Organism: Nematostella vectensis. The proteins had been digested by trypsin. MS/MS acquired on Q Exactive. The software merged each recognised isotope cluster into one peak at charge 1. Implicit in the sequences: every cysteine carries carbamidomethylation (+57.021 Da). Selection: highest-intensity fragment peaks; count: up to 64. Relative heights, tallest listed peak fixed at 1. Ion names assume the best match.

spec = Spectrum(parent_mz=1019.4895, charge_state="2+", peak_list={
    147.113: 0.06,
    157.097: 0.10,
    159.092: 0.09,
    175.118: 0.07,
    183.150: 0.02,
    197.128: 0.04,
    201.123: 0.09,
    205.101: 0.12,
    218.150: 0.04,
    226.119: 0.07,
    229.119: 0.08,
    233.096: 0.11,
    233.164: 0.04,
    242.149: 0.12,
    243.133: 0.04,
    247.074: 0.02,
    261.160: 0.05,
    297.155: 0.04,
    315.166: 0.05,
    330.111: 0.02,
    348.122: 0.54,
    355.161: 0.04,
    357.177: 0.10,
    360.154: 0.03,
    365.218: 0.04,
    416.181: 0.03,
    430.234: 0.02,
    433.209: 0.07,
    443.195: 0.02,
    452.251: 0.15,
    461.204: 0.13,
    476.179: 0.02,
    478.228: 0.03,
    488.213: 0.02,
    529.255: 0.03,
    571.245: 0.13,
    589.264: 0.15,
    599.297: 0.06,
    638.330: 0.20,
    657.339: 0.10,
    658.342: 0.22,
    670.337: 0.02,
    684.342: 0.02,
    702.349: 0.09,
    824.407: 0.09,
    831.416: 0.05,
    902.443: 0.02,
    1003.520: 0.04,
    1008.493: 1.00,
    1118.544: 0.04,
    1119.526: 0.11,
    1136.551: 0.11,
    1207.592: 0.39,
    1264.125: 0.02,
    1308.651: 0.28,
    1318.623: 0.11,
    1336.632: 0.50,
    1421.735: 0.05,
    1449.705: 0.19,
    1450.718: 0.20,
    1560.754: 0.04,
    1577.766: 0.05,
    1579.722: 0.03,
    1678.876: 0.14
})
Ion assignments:
147.113: y1 +K
218.150: y2 +A
365.218: y3 +F
452.251: y4 +S
638.330: y5 +W
824.407: y6 +W
1008.493: y8 +PS
1136.551: y9 +Q
1207.592: y10 +A
1336.632: y11 +E
1449.705: y12 +I
1577.766: y13 +Q
233.096: b2 +TM
348.122: b3 +D
461.204: b4 +L
589.264: b5 +Q
702.349: b6 +I
201.123: y2-NH3
1118.544: y9-H2O
1119.526: y9-NH3
1318.623: y11-H2O
1560.754: y13-NH3
330.111: b3-H2O
443.195: b4-H2O
684.342: b6-H2O
205.101: a2
433.209: a4
226.119: int. QP
229.119: int. DL
242.149: int. LQ
243.133: int. IE
247.074: int. MD
297.155: int. AQP
357.177: int. DLQ
488.213: int. MDLQ
159.092: imm W
1450.718: y12 isotope
Matches:
  TMDLQIEAQPSWWSFAK (near certain, 99%)
Mods: none
Formula: C94H136N22O27S
Theoretical neutral mass: 2036.9666 Da
Precursor mass error: -1.1 ppm
Explained intensity: 75%
Cleavages seen: 14 of 16
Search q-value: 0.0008
Source protein: Vitellogenin (NEMVEDRAFT_v1g205229, A7S177)
Organism: Nematostella vectensis
Cleavage: one end was not made by the enzyme
Residues whose order the peaks leave open: T1-M2, P10-S11